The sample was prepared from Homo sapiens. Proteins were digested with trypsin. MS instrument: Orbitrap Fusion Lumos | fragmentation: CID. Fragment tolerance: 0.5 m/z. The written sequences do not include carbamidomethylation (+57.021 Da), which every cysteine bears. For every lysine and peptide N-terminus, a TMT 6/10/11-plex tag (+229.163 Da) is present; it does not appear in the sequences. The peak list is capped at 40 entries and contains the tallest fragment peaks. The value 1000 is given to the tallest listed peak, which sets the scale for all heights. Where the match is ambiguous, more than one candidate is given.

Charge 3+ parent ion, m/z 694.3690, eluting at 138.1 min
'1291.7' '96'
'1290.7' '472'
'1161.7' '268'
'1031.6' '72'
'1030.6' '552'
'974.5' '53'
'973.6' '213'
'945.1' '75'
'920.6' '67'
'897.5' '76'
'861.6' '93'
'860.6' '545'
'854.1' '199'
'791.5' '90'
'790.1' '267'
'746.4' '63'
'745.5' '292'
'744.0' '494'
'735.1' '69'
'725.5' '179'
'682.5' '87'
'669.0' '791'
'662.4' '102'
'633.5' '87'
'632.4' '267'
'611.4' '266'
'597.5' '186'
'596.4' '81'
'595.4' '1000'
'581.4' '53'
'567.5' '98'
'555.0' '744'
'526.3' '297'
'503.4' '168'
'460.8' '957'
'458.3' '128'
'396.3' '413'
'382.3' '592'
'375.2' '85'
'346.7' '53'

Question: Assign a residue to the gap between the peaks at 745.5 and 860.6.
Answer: Taking the difference yields 115.1, in agreement with aspartate (D), residue mass 115.0.

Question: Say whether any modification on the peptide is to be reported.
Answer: Negative.

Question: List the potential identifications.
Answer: VEHPVEMGLDLEQSLR - firm

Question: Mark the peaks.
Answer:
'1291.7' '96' [y11 isotope]
'1290.7' '472' [y11]
'1161.7' '268' [y10]
'1031.6' '72' [y9 isotope]
'1030.6' '552' [y9]
'974.5' '53' [y8 isotope]
'973.6' '213' [y8]
'945.1' '75' [b15-H2O 2+]
'920.6' '67' [b6]
'897.5' '76' [b14 2+]
'861.6' '93' [y7 isotope]
'860.6' '545' [y7]
'854.1' '199' [b13 2+]
'791.5' '90' [b5]
'790.1' '267' [b12 2+]
'746.4' '63' [y6 isotope]
'745.5' '292' [y6]
'744.0' '494' [y13 2+]
'735.1' '69' [y13-H2O 2+]
'725.5' '179' [b11 2+]
'682.5' '87' [?]
'669.0' '791' [b10 2+]
'662.4' '102' [?]
'633.5' '87' [y5 isotope]
'632.4' '267' [y5]
'611.4' '266' [b9 2+]
'597.5' '186' [?]
'596.4' '81' [b3 isotope]
'595.4' '1000' [b3]
'581.4' '53' [y10 2+]
'567.5' '98' [a3]
'555.0' '744' [b8 2+]
'526.3' '297' [b7 2+]
'503.4' '168' [y4]
'460.8' '957' [b6 2+]
'458.3' '128' [b2]
'396.3' '413' [b5 2+]
'382.3' '592' [?]
'375.2' '85' [y3]
'346.7' '53' [b4 2+]

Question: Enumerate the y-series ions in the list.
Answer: y3, y4, y5, y6, y7, y8, y9, y10, y11 and y13.